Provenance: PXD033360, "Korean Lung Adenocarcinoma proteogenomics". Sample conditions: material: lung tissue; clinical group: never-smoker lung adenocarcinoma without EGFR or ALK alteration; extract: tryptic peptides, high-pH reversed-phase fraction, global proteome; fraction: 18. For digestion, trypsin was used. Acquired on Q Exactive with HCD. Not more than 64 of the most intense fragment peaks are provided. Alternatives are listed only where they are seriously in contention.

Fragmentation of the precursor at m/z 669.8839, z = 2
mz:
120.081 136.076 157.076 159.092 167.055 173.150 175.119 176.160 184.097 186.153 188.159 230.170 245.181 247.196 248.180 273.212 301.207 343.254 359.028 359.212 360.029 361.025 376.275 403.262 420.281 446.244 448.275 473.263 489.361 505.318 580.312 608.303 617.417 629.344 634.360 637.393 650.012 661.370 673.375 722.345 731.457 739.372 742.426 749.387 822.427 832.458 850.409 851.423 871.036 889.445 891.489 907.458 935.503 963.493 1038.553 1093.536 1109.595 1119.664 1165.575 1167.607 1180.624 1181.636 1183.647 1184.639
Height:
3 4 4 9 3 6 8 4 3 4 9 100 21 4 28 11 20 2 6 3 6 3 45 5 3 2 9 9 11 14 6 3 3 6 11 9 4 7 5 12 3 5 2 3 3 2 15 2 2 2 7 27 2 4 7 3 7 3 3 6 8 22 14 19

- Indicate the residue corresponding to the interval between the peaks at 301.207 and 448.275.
  It works out to 147.068, which fits phenylalanine (F) (residue mass 147.068).

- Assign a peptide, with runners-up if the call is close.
  [TMT6plex]-AFC[Carbamidomethyl]NQLK[TMT6plex] [99%]

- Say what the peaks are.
  Imm-F at 120.081, tag ion at 230.170, a(1) at 273.212, b(1) at 301.207, y(1) at 376.275, a(2) at 420.281, y(5)²⁺ at 446.244, b(2) at 448.275, y(2) at 489.361, a(3) at 580.312, b(3) at 608.303, y(3) at 617.417, precursor-NH3²⁺ at 661.370, b(4) at 722.345, y(4) at 731.457, b(5) at 850.409, y(5) at 891.489, b(6) at 963.493, y(6) at 1038.553

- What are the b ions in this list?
  b1, b2, b3, b4, b5 and b6.

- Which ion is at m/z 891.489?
  mz=891.489; ion=y(5); description=the last 5 residues (CNQLK), charge 1+

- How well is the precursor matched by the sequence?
  theoretical_mz=669.8838; error=+0.1 ppm.

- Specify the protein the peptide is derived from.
  Nucleolus and neural progenitor protein (NEPRO, Q6NW34), residues 314 to 320.